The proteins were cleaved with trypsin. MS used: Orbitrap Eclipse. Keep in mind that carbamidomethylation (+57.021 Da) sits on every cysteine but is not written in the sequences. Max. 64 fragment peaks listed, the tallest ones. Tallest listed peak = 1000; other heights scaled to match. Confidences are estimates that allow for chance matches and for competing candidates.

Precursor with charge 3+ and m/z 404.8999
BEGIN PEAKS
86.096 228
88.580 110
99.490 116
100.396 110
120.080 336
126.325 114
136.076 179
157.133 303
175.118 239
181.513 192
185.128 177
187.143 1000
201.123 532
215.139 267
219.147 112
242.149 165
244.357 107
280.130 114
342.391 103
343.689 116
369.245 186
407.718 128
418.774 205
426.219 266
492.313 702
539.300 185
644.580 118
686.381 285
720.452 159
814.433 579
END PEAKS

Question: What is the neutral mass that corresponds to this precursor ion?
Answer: 1211.678 Da, found by subtracting 1.00728 from the m/z and multiplying the difference by 3.

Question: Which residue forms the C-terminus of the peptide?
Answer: Arginine, symbol R.

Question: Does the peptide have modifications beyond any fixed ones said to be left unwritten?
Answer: No.

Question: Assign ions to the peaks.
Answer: Imm-L/I at 86.096, Imm-F at 120.080, LA-CO internal at 157.133, y1 at 175.118, LA internal at 185.128, a2 at 187.143, b2 at 215.139, ALG internal at 242.149, y5^2+ at 343.689, y7^2+ at 407.718, y3 at 426.219, y4 at 539.300, y5 at 686.381, y7 at 814.433

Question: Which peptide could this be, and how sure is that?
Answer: TLALGAFLNHR (near certain)

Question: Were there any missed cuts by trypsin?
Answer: No site was missed.

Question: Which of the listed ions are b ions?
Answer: b2.

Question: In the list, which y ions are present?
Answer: y1, y3, y4, y5 and y7.

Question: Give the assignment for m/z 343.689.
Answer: The ion y5^2+ accounts for m/z 343.689: the last 5 residues (FLNHR), charge 2+.